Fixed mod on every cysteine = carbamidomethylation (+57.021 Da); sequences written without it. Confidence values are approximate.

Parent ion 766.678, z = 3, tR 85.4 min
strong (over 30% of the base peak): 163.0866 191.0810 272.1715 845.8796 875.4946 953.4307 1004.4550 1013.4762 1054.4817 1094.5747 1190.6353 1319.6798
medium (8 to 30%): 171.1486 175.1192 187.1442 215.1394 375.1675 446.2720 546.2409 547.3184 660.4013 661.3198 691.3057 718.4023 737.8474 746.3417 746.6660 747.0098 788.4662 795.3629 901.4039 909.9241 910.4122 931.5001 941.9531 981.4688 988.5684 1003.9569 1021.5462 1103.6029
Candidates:
  [Carbamyl]-FTTSQTDVYADHLDWHYR, high
Modified residues: carbamylation on the N-terminus | Intensity explained: 39% | Protein: Pre-mRNA cleavage complex 2 protein Pcf11 (PCF11, O94913) | Location: 1350-1367 | Protein's organism: Homo sapiens
Interpreted peaks:
| m/z | ion |
|---|---|
| 953.4307 | y15(2+) |
| 1004.4550 | y16(2+) isotope |
| 163.0866 | a1 |
| 191.0810 | b1 |
| 845.8796 | y13(2+) |
| 1054.4817 | y17(2+) |
| 1003.9569 | y16(2+) |
| 901.4039 | y14-17(2+) |
| 661.3198 | y4 |
| 175.1192 | y1 |
| 737.8474 | y11(2+) |
| 375.1675 | b3-18 |
| 795.3629 | y12(2+) |
| 691.3057 | b6-18 |
| 909.9241 | y14(2+) |

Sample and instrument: The sample analysed here came from Homo sapiens. Sample details: strain: U2OS; treatment: hydroxyurea; time: 24 h; extract: His10-SUMO-2 conjugate purification (denaturing). Digest: trypsin. The method of fragmentation was HCD.